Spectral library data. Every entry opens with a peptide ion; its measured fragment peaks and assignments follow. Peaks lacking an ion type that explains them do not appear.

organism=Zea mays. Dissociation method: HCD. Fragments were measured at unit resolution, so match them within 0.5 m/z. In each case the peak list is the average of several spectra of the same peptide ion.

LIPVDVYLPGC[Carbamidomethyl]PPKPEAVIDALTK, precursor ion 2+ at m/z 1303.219
199.20;11 a2
227.30;13 b2
248.22;15 y2
324.26;11 b3
432.38;19 y4
547.37;13 y5
637.46;20 b6
660.47;17 y6
772.60;15 a7
800.58;44 b7
801.60;19 b7 M+1
847.32;56 y16^2
903.85;18 y17^2
913.58;10 b8
985.39;14 y18^2
1034.75;18 y19^2
1056.66;33 y10
1057.64;16 y10 M+1
1190.51;57 y22^2
1378.85;76 y13
1379.86;53 y13 M+1
1538.92;10 y14
1674.95;11 y16-H2O
1676.12;10 y16-H2O M+1
1693.01;93 y16
1693.97;100 y16 M+1
1806.02;10 y17
Reliability: 99%